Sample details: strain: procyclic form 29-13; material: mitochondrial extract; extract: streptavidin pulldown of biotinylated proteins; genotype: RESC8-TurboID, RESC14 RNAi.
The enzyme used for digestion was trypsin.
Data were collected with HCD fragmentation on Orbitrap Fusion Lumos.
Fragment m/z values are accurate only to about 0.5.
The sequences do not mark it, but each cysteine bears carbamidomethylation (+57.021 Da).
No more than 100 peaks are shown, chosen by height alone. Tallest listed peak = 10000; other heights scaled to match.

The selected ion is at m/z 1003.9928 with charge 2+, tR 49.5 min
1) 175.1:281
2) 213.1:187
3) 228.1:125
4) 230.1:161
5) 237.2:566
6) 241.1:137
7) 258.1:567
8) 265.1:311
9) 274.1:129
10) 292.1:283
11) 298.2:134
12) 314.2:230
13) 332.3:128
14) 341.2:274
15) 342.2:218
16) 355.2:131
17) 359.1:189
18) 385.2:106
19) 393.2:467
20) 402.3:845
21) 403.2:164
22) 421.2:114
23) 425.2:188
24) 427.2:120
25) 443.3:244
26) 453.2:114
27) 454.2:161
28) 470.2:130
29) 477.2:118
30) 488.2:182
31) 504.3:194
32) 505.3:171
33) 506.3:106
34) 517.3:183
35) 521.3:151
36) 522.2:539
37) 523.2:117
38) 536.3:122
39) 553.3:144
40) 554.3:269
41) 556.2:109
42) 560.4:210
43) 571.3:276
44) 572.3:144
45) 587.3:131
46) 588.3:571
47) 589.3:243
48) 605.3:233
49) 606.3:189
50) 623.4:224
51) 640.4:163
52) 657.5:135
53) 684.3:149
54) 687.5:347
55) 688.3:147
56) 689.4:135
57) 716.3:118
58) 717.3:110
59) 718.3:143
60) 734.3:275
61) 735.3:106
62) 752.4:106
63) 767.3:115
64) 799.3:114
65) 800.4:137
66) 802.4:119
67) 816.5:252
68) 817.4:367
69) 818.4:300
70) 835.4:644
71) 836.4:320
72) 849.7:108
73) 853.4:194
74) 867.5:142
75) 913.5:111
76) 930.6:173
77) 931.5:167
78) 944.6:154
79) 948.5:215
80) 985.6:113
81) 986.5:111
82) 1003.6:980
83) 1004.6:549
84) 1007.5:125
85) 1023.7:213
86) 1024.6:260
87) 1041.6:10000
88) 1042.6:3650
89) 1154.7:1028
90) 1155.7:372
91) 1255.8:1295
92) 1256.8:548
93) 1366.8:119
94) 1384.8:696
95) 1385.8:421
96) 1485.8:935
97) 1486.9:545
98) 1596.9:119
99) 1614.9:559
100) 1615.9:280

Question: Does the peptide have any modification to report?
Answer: No, none to report.

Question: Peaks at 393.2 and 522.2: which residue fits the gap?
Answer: The residue matching the gap of 129.0 is glutamate (E), residue mass 129.0.

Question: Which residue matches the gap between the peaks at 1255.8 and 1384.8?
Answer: The step is 129.0; glutamate (E) has residue mass 129.0 and matches it.

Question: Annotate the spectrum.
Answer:
- 1041.6: y9
- 1042.6: y9 isotope
- 1255.8: y11
- 1154.7: y10
- 1485.8: y13
- 402.3: y3
- 1384.8: y12
- 835.4: b7-H2O
- 588.3: y5
- 237.2: a2
- 1614.9: y14
- 1256.8: y11 isotope
- 1486.9: y13 isotope
- 522.2: b4
- 393.2: b3
- 1385.8: y12 isotope
- 1155.7: y10 isotope
- 687.5: y6
- 265.1: b2
- 175.1: y1
- 1615.9: y14 isotope
- 571.3: y5-NH3
- 734.3: b6-H2O
- 1024.6: y9-NH3
- 816.5: y7
- 589.3: y5 isotope
- 605.3: b5-H2O
- 623.4: b5
- 948.5: b8-H2O
- 1023.7: y9-H2O
- 403.2: y3 isotope
- 688.3: y6 isotope
- 523.2: b4 isotope

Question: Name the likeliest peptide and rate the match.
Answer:
  TYQETETIPQEVADQVR, very strong, 99%

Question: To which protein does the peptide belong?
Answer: Pyruvate, phosphate dikinase (Tb11.02.4150, Q385E1), residues 55 to 71.